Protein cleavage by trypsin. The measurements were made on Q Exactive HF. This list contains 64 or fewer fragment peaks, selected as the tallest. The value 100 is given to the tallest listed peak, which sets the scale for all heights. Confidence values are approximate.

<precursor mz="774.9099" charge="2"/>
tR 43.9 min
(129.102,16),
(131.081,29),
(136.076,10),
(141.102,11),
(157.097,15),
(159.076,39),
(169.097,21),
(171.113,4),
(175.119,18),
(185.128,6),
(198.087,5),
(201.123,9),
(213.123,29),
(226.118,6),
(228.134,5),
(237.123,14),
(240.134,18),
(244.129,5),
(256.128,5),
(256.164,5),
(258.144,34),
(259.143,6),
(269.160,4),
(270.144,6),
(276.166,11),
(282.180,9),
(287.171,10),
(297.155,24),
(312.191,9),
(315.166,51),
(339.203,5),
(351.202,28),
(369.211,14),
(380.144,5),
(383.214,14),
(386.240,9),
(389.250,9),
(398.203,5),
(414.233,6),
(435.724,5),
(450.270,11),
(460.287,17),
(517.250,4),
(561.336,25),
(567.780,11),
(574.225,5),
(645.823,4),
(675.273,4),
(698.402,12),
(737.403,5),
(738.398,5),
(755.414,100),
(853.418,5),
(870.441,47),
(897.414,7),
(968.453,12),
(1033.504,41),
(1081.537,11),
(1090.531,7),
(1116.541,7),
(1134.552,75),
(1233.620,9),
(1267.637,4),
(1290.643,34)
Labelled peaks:
a2	141.10
b2	169.10
y1	175.12
b3	282.18
b4-18	351.20
b4	369.21
y3	383.21
b5-18	450.27
y8	897.41
y9	968.45
y10	1081.54
y12	1267.64
Top hit: (+26)-AAISVIAAQEADHAR
Est. probability: 0.70
Other contenders: -
Measured neutral mass: 1547.805 Da